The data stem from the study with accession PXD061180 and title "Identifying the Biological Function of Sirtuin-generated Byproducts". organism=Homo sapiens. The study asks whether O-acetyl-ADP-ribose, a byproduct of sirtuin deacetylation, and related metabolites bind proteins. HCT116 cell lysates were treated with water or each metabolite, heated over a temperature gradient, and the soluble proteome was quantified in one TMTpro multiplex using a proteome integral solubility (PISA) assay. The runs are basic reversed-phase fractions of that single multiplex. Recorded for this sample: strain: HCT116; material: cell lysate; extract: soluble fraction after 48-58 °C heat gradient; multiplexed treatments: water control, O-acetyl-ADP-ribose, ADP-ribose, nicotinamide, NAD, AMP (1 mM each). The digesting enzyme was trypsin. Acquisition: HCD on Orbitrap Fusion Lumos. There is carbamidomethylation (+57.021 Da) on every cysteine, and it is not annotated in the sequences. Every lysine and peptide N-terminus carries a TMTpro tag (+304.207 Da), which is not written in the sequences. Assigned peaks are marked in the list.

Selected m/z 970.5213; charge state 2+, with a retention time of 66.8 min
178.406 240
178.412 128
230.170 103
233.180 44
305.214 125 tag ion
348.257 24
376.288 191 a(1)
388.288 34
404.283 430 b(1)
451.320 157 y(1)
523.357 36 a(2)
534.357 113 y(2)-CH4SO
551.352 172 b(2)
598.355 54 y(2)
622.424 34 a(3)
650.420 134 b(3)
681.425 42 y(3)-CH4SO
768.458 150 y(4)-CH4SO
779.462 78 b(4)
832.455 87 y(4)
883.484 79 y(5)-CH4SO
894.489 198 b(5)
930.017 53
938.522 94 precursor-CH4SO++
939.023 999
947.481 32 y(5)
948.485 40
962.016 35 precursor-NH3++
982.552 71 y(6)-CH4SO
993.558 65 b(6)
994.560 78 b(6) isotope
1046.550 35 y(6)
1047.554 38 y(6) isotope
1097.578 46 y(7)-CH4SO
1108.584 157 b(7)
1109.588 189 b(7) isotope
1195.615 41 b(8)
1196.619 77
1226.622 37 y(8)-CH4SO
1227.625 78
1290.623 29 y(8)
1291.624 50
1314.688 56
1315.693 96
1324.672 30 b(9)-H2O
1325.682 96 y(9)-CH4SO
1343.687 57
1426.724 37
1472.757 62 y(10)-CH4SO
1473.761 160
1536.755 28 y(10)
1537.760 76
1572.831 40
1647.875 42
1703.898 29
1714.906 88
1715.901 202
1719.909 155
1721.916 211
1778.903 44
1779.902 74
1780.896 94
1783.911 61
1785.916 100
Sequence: VFVEDVDSFM(+15.99)K (prob. 0.99)
Modified residues: oxidation on M10 | Chemical formula: C76[13C]14H140N14[15N]4O26S | Error: +1.2 ppm | Bonds covered: 10 of 10 | Source protein: Prefoldin subunit 3 (VBP1, P61758) | Location: 29-39 | Species: Homo sapiens | Cleavage: one end was not made by the enzyme | Order not fixed by the main ion series: none